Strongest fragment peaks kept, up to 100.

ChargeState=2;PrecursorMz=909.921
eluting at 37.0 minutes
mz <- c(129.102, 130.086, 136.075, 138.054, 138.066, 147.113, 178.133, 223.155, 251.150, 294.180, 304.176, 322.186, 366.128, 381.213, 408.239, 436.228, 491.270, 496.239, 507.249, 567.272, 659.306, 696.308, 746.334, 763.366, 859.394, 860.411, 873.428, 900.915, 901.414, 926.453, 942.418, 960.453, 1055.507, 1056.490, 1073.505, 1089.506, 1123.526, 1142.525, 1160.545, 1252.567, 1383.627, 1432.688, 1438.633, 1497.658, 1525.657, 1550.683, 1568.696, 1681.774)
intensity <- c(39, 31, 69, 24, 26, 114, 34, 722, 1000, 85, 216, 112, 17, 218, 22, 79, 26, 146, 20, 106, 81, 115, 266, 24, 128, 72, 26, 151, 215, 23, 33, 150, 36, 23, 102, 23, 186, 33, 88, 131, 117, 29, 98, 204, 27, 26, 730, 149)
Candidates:
1. HLANMEYTLSYDSFK (prob. 99%)
Modified residues: none | Theoretical neutral mass: 1817.8294 Da | Intensity explained: 93% | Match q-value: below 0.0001 | From protein: Trifunctional enzyme subunit alpha, mitochondrial (NEZAVI_LOCUS6048, A0A9P0H5L4) | Position in protein: 424-438 | Protein's organism: Nezara viridula | Precursor neutral mass: 1817.827 Da | Order taken from the database: T8-L9
Peak assignments:
- y(1)-H2O, 129.10
- y(1)-NH3, 130.09
- immonium Y, 136.08
- y(1), 147.11
- a(2), 223.16
- b(2), 251.15
- y(2), 294.18
- b(3)-H2O, 304.18
- b(3), 322.19
- int SYD, 366.13
- y(3), 381.21
- b(4), 436.23
- y(4), 496.24
- b(5), 567.27
- y(5), 659.31
- b(6), 696.31
- y(6), 746.33
- p-H2O 2+, 900.92
- p-NH3 2+, 901.41
- b(8)-H2O, 942.42
- y(8), 960.45
- b(9)-H2O, 1055.51
- b(9)-NH3, 1056.49
- b(9), 1073.51
- y(9), 1123.53
- b(10)-H2O, 1142.53
- b(10), 1160.55
- y(10), 1252.57
- y(11), 1383.63
- b(12), 1438.63
- y(12), 1497.66
- b(13), 1525.66
- y(13)-H2O, 1550.68
- y(13), 1568.70
- y(14), 1681.77

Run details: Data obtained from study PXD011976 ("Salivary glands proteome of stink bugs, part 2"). organism=Nezara viridula. The sample: material: salivary glands; sex and stage: mature female; extract: soluble protein extract, trypsin digest. The proteins were cleaved with trypsin. Instrument | Q Exactive Plus.